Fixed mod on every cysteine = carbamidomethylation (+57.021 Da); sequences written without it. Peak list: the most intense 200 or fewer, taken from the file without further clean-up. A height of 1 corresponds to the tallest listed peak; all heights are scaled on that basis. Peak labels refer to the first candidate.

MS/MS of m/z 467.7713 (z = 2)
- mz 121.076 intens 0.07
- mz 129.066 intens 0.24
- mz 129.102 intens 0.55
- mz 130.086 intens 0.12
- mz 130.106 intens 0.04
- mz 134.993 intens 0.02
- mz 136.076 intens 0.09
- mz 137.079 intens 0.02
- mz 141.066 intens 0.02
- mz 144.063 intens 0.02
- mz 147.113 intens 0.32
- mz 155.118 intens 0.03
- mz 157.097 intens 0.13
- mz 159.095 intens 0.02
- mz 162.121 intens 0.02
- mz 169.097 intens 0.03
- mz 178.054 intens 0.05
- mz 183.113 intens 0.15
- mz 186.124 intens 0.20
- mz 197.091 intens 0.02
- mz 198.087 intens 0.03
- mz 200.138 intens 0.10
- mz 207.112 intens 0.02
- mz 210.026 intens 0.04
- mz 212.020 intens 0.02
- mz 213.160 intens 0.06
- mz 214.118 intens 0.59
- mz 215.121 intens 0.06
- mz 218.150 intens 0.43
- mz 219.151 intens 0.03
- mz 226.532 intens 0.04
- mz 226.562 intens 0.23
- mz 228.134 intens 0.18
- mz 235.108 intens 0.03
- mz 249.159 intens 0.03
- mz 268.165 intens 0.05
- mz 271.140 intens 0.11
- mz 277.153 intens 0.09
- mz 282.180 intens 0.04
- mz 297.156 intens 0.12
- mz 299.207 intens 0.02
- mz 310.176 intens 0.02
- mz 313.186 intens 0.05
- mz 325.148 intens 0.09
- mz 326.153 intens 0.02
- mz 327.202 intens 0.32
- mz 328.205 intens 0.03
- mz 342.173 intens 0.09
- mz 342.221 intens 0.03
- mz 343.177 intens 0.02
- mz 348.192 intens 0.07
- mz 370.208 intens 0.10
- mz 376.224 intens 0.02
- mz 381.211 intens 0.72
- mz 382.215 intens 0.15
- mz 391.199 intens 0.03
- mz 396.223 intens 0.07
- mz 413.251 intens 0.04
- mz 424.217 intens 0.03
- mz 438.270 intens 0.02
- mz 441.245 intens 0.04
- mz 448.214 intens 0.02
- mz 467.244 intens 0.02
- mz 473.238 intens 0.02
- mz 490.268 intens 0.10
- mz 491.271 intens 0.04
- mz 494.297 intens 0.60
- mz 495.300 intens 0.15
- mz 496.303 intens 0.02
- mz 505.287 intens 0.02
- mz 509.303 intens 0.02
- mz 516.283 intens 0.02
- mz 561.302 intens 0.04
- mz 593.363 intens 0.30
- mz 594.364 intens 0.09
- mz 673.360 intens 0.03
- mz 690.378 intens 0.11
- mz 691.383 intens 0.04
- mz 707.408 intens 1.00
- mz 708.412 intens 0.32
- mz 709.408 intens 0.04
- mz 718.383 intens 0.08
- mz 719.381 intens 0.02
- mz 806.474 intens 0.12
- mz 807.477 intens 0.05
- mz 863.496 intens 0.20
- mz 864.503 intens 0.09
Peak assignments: b2 129.066; y1-H2O 129.102; y1-NH3 130.086; y1-H2O M+1 130.106; imm. Y 136.076; imm. Y M+1 137.079; y1 147.113; internal GV 157.097; internal VN-CO 186.124; a3 200.138; internal YA-CO 207.112; internal VI 213.160; internal VN 214.118; internal VN M+1 215.121; y2 218.150; y2 M+1 219.151; b3 228.134; internal YA 235.108; internal IY-CO 249.159; internal GVN 271.140; internal IY 277.153; internal VNV 313.186; b4-NH3 325.148; b4-NH3 M+1 326.153; internal NVI 327.202; internal NVI M+1 328.205; b4 342.173; b4 M+1 343.177; internal IYA 348.192; internal GVNV 370.208; internal VIY 376.224; y3 381.211; y3 M+1 382.215; a5 413.251; b5-NH3 424.217; b5 441.245; internal NVIY 490.268; internal NVIY M+1 491.271; y4 494.297; y4 M+1 495.300; y4 M+2 496.303; y5 593.363; y5 M+1 594.364; y6-NH3 690.378; y6-NH3 M+1 691.383; y6 707.408; y6 M+1 708.412; y6 M+2 709.408; y7 806.474; y7 M+1 807.477; y8 863.496; y8 M+1 864.503
Assignment: AGVNVIYAK
Confidence: 0.99
Also possible: n/a
PTMs: none | Elemental formula: C43H71N11O12 | Calculated monoisotopic mass: 933.5284 Da | Precursor error: -0.3 ppm | Intensity explained: 85% | Bonds covered: 8 of 8 | Taxon: Fervidobacterium changbaicum | Residues whose order the peaks leave open: none

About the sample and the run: The sample was prepared from Fervidobacterium changbaicum. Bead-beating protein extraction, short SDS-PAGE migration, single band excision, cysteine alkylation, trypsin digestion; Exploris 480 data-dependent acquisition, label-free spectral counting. Conditions of this sample: strain: CBS-1; genome: CP026721. The peptides come from proteins digested with trypsin. Which instrument? Orbitrap Exploris 480.